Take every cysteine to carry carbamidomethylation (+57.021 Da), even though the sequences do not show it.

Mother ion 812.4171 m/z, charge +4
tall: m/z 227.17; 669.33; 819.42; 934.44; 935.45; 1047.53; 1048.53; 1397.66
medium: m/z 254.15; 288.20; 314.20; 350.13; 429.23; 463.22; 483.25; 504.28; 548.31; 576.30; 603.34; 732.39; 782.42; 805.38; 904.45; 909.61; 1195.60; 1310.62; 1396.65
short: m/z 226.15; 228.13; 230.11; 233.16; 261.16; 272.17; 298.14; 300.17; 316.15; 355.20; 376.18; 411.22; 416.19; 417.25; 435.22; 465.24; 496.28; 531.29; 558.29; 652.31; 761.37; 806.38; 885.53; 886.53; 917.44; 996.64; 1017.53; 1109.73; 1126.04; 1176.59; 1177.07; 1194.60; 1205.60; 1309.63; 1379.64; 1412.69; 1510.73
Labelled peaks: 496.28 y4; 805.38 y7 +GHD; 904.45 y8 +V; 1017.53 y9 +L; 1205.60 y11 +ST; 1126.04 y21++; 1176.59 y22++ +T; 254.15 b2 +(+26)-IN; 355.20 b3 +T; 483.25 b4 +Q; 669.33 b5 +W; 782.42 b6 +L; 465.24 b4-H2O; 652.31 b5-NH3; 226.15 a2
Candidate: (+26)-INTQWLLTSGTTEANAWKSTLVGHDTFTK
Est. probability: 0.35
Not ruled out: something unlisted (prob. 0.65)
Neutral mass: 3245.639 Da

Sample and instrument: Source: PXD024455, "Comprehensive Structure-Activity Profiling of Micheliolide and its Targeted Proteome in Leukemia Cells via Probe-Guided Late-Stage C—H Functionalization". The sample material stems from Homo sapiens. Proteolysis was carried out with trypsin. MS instrument: Q Exactive Plus | fragmentation: HCD.